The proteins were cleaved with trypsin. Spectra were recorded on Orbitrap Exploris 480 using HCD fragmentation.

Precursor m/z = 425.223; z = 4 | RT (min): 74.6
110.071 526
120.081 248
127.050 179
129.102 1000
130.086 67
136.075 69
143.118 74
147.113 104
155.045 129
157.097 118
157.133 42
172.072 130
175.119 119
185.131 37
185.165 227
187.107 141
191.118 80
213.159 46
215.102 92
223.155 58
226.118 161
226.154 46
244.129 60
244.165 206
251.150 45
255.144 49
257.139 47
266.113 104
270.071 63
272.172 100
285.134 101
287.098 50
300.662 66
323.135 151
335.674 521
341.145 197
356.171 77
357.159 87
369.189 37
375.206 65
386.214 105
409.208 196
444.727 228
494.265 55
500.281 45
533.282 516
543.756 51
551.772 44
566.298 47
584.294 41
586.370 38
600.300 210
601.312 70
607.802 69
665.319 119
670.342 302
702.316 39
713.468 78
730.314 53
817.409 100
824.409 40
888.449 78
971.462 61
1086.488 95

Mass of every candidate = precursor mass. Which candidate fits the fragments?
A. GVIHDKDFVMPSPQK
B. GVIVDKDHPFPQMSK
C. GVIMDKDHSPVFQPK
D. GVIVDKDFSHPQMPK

D. Series b and y, matched ions: 2 for A, 8 for B, 3 for C and 10 for D.

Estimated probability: 99%
Identified fragments:
* 110.071 = imm. H
* 120.081 = imm. F
* 129.102 = a2
* 130.086 = y1-NH3
* 147.113 = y1
* 157.097 = b2
* 226.154 = y2-H2O
* 244.165 = y2
* 300.662 = y5²⁺
* 357.159 = internal-PQM
* 369.189 = y6²⁺
* 375.206 = y3
* 543.756 = y9²⁺
* 607.802 = y10²⁺
* 665.319 = y11²⁺
* 824.409 = y7
Likely co-fragmented peptide: GNDVAFHFNPR/3 at m/z 425.21, with b2 172.072, y1 175.119, y2 272.172, b3 287.098, y3 386.214, y4 533.282, y5 670.342, y6 817.409, y7 888.449